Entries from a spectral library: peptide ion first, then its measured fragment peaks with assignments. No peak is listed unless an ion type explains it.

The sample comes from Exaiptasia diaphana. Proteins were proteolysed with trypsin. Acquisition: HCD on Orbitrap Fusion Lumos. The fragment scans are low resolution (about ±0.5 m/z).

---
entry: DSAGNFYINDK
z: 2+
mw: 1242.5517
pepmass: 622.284
productMz: [120.07, 136.06, 147.06, 175.07, 185.08, 203.04, 244.13, 256.08, 376.14, 428.17, 489.18, 613.45, 652.26, 653.24, 799.26, 800.26, 970.35, 971.31]
i: [64, 100, 75, 99, 87, 42, 48, 58, 69, 47, 74, 60, 90, 38, 84, 45, 89, 49]
assignment: ["immonium F", "immonium Y", "y1", "a2", "b2-H2O", "b2", "y2-H2O", "b3-H2O", "y3", "b5-NH3", "y4", "parent-H2O^2", "y5", "y5 iso1", "y6", "y6 iso1", "y8", "y8 iso1"]
Confidence: 99%

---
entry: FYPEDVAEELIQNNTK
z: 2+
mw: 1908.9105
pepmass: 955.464
productMz: [129.11, 136.05, 147.17, 248.16, 283.18, 311.17, 345.13, 362.16, 458.20, 459.20, 476.25, 586.26, 587.21, 588.14, 604.28, 605.27, 717.29, 718.30, 800.49, 813.34, 830.37, 831.37, 959.39, 960.38, 1071.41, 1088.45, 1089.43, 1142.43, 1159.42, 1160.42, 1258.48, 1373.52, 1374.49]
i: [18, 52, 14, 12, 69, 18, 11, 19, 12, 17, 48, 20, 40, 13, 60, 18, 58, 17, 36, 11, 45, 15, 44, 23, 14, 64, 32, 16, 100, 52, 17, 24, 12]
assignment: ["y1-H2O", "immonium Y", "y1", "y2", "a2", "b2", "y3-NH3", "y3", "y4-H2O", "y4-NH3", "y4", "y5-H2O", "y5-NH3", "y5-NH3 iso1", "y5", "y5 iso1", "y6", "y6 iso1", "y14^2", "y7-NH3", "y7", "y7 iso1", "y8", "y8 iso1", "y9-NH3", "y9", "y9 iso1", "y10-NH3", "y10", "y10 iso1", "y11", "y12", "y12 iso1"]
Confidence: 99%

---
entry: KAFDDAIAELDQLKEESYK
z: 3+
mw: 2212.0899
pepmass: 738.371
productMz: [120.15, 136.09, 147.07, 200.14, 397.13, 526.18, 648.20, 655.21, 732.52, 761.28, 783.29, 784.21, 832.32, 876.52, 896.48, 961.36, 962.32, 1007.56, 1043.50, 1139.38, 1140.33]
i: [100, 94, 58, 71, 38, 38, 42, 43, 74, 56, 71, 42, 46, 42, 54, 69, 35, 83, 63, 47, 34]
assignment: ["immonium F", "immonium Y", "y1", "b2", "y3", "y4", "b6", "y5", "parent-H2O^3", "b7", "y6", "y6 iso1", "b8", "y15^2", "y7", "b9", "b9 iso1", "y17^2", "y18^2", "y9", "y9 iso1"]
Confidence: 99%